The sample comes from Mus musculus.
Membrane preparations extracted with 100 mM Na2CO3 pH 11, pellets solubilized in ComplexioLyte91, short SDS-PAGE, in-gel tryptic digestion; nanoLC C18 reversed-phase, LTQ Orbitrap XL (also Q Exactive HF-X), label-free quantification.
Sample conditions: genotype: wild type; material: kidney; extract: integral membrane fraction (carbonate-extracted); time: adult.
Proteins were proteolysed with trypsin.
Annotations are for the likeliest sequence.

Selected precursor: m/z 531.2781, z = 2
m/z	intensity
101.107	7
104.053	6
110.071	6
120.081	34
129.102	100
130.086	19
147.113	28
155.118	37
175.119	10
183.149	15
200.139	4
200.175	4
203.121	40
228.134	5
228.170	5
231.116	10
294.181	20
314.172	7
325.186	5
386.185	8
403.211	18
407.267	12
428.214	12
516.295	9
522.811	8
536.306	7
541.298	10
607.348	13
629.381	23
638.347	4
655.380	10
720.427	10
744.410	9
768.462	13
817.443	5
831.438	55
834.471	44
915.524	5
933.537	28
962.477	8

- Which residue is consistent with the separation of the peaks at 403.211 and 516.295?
  The gap is 113.084, which matches leucine or isoleucine (L/I), residue mass 113.084.

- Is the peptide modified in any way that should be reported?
  None.

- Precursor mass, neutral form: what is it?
  Mass (neutral) 1060.542 Da, computed as (m/z − 1.00728) × 2.

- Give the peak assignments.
  y1+ +R (175.119), y3+ +PM (403.211), y4+ +L (516.295), y5+ +L (629.381), y6+ +D (744.410), y7+ +S (831.438), y8+ +M (962.477), b2+ +VM (231.116), y3-NH3+ (386.185), a2+ (203.121), imm. M (104.053)

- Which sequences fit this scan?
  VMSDLLPMR (99%)

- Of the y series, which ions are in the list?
  y1, y3, y4, y5, y6, y7 and y8.

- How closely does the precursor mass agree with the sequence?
  Error +0.7 ppm vs. calculated m/z 531.2777.

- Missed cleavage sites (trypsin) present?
  It has none.